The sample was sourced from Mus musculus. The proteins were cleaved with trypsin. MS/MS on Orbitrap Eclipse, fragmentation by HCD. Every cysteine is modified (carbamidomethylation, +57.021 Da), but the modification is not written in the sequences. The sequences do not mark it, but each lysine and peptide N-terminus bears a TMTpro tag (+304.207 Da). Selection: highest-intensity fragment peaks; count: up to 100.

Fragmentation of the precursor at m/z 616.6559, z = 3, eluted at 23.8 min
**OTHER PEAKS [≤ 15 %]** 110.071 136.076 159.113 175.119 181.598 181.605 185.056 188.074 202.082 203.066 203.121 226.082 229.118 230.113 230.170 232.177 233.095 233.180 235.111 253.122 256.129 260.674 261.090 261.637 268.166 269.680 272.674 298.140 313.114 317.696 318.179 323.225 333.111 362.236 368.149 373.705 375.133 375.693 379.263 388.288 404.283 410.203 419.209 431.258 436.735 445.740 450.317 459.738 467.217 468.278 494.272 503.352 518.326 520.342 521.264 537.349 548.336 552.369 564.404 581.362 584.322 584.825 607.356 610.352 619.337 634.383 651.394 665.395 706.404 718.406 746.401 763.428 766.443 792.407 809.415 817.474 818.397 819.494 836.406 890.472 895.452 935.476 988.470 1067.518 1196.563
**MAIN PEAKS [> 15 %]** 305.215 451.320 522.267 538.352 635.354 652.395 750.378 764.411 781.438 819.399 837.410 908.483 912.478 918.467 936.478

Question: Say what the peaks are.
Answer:
837.41 → b5
819.40 → b5-H2O
522.27 → b2
750.38 → b4
451.32 → y1
652.40 → y3
936.48 → b6
538.35 → y2
781.44 → y4
912.48 → y5
918.47 → b6-H2O
908.48 → a6
635.35 → b3
764.41 → y4-NH3
305.22 → intact tag
895.45 → y5-NH3
261.09 → internal ME
763.43 → y4-H2O
1067.52 → b7
233.10 → internal ME-CO
809.42 → a5
362.24 → b1
607.36 → a3
494.27 → a2
634.38 → y3-H2O
1196.56 → b8
520.34 → y2-H2O
229.12 → internal LD
185.06 → internal DS-H2O
203.07 → internal DS
202.08 → internal NS
375.13 → internal MEN
260.67 → y2-H2O++
317.70 → y3-H2O++
269.68 → y2++

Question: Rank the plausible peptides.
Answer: GCLDSVMENSK 0.99

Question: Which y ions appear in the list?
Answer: y1, y2, y3, y4 and y5.

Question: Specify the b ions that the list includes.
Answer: b1, b2, b3, b4, b5, b6, b7 and b8.